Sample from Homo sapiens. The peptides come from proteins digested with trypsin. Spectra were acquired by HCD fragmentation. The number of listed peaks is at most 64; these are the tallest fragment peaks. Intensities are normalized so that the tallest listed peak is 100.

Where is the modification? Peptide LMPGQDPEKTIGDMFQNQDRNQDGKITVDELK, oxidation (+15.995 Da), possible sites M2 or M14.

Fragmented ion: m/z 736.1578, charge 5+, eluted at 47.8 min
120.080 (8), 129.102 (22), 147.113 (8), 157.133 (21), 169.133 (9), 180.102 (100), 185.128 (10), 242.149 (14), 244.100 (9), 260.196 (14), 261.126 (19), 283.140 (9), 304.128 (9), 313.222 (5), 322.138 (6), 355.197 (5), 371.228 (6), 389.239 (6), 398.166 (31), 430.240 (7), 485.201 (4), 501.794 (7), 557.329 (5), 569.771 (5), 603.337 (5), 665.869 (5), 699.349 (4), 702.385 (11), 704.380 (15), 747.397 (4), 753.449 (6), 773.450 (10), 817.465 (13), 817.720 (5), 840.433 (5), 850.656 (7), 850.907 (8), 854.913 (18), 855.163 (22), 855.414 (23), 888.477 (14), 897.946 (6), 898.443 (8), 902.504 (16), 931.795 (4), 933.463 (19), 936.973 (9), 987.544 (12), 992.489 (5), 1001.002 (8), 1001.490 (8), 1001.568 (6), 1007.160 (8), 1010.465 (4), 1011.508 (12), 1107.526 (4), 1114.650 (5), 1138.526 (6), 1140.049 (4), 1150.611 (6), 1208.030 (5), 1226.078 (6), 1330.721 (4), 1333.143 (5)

Evidence: b2 at 261.126, y22 3+ at 855.414 and y26 3+ at 1007.160. Fits M2. Does not fit M14. It sits on M2: LM[Oxidation]PGQDPEKTIGDMFQNQDRNQDGKITVDELK.

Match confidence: almost certain, 99%
Identified fragments: [(120.080, "Imm-F"), (129.102, "y1-H2O"), (147.113, "y1"), (260.196, "y2"), (261.126, "b2"), (283.140, "int. PGQ"), (355.197, "int. PEK"), (371.228, "y3-H2O"), (389.239, "y3"), (398.166, "int. PGQD"), (501.794, "y9 2+"), (603.337, "y5"), (704.380, "y6"), (817.465, "y7"), (817.720, "y21 3+"), (855.414, "y22 3+"), (931.795, "y24 3+"), (936.973, "y16 2+"), (992.489, "y17-NH3 2+"), (1001.002, "y17 2+"), (1007.160, "y26 3+"), (1140.049, "y19 2+"), (1208.030, "b21-NH3 2+"), (1226.078, "y21 2+"), (1333.143, "y23 2+")]